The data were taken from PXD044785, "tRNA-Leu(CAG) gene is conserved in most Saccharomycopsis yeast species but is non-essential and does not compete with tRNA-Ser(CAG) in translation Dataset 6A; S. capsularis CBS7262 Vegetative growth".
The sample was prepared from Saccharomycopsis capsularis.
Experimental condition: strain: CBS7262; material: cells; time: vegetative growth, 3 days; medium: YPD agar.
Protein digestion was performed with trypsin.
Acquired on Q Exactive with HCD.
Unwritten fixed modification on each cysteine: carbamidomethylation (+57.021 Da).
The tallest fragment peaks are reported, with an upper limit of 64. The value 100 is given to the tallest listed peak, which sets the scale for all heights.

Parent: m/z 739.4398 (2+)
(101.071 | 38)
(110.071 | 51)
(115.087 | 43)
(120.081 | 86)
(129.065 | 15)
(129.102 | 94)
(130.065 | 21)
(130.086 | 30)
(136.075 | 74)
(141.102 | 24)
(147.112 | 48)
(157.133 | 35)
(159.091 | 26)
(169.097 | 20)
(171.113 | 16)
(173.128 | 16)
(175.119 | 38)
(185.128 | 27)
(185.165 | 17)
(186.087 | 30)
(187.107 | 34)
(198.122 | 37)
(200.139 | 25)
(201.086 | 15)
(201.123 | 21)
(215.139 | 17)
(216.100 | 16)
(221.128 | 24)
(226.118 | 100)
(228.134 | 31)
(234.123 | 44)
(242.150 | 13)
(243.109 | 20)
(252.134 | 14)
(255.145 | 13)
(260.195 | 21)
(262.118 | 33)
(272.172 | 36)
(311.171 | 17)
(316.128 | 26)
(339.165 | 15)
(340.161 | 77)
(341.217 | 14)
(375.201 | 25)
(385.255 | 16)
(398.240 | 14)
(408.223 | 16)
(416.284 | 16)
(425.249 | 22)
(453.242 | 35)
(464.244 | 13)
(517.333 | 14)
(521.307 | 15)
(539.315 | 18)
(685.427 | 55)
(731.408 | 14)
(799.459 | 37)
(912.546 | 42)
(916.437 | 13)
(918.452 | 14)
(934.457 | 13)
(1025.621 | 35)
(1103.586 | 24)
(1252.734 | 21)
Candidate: PQNLLLNPATGVLK
Probability: 0.99
Modified residues: none; Backbone bonds with an ion: 10 of 13; Source protein: Glycogen synthase kinase 1 (DASC09_056590, A0AAV5QTQ6); Location: 149-162; Order not fixed by the main ion series: P1-Q2, P8-A9, G11-V12
Fragment matches:
immonium Q: 101.07
y1-H2O: 129.10
y1-NH3: 130.09
y1: 147.11
a2: 198.12
b2: 226.12
y2: 260.20
b3: 340.16
internal-NLL: 341.22
y4: 416.28
a4: 425.25
b4: 453.24
y5: 517.33
internal-PATGVL: 539.32
y7: 685.43
y8: 799.46
y9: 912.55
y10: 1025.62
y12: 1252.73